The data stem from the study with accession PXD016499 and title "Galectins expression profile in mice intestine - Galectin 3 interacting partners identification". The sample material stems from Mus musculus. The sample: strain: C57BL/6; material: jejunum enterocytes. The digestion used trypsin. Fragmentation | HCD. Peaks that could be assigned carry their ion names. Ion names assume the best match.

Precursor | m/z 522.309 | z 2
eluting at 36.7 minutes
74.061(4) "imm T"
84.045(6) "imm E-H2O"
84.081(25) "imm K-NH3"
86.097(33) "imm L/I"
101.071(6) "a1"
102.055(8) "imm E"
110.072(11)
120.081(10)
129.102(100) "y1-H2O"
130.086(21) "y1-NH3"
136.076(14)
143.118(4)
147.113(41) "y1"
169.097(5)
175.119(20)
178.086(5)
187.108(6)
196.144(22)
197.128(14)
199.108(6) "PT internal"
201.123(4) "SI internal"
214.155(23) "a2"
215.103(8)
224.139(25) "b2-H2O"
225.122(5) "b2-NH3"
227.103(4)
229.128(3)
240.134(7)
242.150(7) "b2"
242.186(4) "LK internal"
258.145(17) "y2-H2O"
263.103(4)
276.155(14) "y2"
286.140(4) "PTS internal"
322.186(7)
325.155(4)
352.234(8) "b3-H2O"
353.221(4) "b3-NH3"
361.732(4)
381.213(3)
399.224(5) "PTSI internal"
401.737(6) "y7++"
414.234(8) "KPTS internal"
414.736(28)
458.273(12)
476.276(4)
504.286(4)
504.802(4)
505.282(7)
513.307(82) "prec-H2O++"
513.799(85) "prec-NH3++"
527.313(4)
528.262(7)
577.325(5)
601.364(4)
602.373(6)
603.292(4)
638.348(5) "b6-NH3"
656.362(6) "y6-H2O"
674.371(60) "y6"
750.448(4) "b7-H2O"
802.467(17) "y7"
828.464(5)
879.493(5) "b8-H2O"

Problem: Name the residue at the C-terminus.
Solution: Lysine [K].

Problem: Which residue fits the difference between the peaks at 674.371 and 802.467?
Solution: That is a gap of 128.096, so it matches lysine (K) (residue mass 128.095).

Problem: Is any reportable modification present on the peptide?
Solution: Nope.

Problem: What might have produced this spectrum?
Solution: QLKPTSIEK
Confidence: 99%

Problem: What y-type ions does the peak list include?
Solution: y1, y2, y6 and y7.

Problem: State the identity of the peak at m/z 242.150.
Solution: The signal at m/z 242.150 corresponds to b2, namely the first 2 residues (QL), charge 1+.

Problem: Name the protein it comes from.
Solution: Mannose-1-phosphate guanylyltransferase catalytic subunit beta (Gmppb, Q8BTZ7), residues 187 to 195.

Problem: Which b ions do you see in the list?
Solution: b2.